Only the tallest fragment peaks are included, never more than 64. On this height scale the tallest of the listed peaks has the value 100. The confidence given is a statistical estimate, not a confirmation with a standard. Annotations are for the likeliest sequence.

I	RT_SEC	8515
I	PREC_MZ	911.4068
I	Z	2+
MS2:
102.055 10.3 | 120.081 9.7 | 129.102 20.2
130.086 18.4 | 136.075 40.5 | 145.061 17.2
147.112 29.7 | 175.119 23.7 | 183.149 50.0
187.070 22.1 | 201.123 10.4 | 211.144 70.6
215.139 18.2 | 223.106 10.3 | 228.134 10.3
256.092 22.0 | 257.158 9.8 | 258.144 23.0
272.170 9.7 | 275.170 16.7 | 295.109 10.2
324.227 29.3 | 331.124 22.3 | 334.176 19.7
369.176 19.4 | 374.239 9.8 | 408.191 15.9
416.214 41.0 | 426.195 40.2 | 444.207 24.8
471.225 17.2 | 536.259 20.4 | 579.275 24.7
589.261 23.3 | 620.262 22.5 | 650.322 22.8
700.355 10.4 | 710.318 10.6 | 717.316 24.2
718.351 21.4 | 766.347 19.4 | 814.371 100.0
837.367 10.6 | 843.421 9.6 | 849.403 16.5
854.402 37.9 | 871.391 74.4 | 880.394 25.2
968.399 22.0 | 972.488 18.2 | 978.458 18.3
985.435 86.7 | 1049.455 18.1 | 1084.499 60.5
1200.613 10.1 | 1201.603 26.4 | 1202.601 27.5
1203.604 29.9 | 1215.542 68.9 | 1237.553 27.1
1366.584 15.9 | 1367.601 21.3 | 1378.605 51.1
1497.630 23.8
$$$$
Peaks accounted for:
y5: 620.262
y6: 717.316
y7: 814.371
y8: 871.391
y9: 985.435
y10: 1084.499
y11: 1215.542
y12: 1378.605
b2: 145.061
b4: 331.124
b5: 444.207
y9-17: 968.399
y14-17(2+): 766.347
b3-18: 256.092
b5-18: 426.195
b6-18: 589.261
a5: 416.214
int EG: 187.070
int YM: 295.109
int GLY: 334.176
int LYM: 408.191
immonium E: 102.055
immonium F: 120.081
immonium Y: 136.075
Candidates:
1. GSEGLYMVNGPPHFTES: 99%
Modifications: none
Chemical formula: C80H116N20O27S
Precursor error: -2.7 ppm
Matched intensity: 50%
Cleavages seen: 10 of 16
Source protein: Eukaryotic translation initiation factor 2A (EIF2A, Q9BY44)
Protein positions: 12-28
Taxon: Homo sapiens
Precursor neutral mass: 1820.799 Da
Residues the ladder does not order: G1-S2, E3-G4, H13-S17

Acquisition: The sample is from Homo sapiens. Experimental condition: material: colorectal tissue, microdissected cells (FFPE); clinical group: cancer. The experiment used HCD for fragmentation.